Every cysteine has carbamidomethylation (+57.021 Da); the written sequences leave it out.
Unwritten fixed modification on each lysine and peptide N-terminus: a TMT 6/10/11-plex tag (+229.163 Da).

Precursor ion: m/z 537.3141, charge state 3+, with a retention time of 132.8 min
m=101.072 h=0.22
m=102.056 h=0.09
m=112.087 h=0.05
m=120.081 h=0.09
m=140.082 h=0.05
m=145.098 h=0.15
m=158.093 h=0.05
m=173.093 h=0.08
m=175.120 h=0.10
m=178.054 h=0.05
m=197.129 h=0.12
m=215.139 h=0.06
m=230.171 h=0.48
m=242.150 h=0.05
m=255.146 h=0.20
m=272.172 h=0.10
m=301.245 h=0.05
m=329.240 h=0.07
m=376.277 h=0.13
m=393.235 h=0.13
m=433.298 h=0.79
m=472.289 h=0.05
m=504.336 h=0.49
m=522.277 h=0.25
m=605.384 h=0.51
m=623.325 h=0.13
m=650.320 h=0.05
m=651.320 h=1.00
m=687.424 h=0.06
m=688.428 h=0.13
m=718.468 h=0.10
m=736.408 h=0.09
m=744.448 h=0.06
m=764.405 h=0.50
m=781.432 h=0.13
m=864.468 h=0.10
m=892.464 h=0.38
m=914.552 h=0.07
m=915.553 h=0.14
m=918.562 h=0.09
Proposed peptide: YEELQITAGK
Confidence: 0.98
Molecular formula: C67[13C]8H122N14[15N]2O22
Calculated mass: 1608.9129 Da
Error: +4.7 ppm
Intensity explained: 79%
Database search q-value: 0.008
Taxon: Mus musculus
Residues whose order the peaks leave open: none
Fragment assignments:
b3	651.320
y2	433.298
y4	605.384
b4	764.405
y3	504.336
whole tag	230.171
b5	892.464
b2	522.277
Imm-Q	101.072
int TA-CO	145.098
y1	376.277
b1	393.235
a3	623.325
int IT-H2O	197.129
a5	864.468
y5	718.468
a4	736.408
Imm-E	102.056
int TA	173.093
int IT	215.139
int LQ	242.150

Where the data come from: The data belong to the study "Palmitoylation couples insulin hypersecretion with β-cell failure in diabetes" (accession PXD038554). Sampled organism(s): Mus musculus. The study asks how the depalmitoylation enzyme APT1 (Lypla1) shapes insulin secretion and β-cell failure in diabetes. Palmitoylated proteins were enriched by acyl-resin assisted capture from pancreatic islets of APT1 global knockout mice and profiled by TMT-labelled proteomics to find APT1 substrates, leading to Scamp1. Sample conditions: material: pancreatic islets; extract: acyl-RAC palmitoylated protein enrichment. The digestion used trypsin. The measurements were made on Q Exactive HF.